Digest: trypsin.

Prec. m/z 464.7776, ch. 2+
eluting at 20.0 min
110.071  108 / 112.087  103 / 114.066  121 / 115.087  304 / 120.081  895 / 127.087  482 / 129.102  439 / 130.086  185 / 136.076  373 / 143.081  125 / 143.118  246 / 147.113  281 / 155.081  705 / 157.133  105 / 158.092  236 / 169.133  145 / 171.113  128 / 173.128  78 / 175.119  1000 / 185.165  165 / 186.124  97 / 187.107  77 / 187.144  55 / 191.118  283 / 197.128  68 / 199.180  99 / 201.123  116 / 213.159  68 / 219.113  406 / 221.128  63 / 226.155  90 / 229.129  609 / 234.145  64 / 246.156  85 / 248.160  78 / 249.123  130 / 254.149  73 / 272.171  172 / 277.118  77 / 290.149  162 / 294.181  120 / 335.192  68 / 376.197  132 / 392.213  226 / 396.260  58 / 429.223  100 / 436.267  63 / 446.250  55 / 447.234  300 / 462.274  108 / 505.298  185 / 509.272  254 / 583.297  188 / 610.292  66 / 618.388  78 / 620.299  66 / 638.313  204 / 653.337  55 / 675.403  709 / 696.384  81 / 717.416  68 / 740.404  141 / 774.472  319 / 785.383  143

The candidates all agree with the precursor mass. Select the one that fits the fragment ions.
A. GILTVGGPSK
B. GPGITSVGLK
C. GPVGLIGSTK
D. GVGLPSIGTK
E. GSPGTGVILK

The answer is C. The b and y ions that match come to 4 for A, 4 for B, 11 for C, 4 for D and 2 for E.

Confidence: 0.99
Ion assignments:
a2: 127.087
y1-H2O: 129.102
y1-NH3: 130.086
y1: 147.113
b2: 155.081
a3: 226.155
y2: 248.160
b3: 254.149
y3: 335.192
y4: 392.213
y9^2: 436.267
y5: 505.298
y6: 618.388
y7: 675.403
y8: 774.472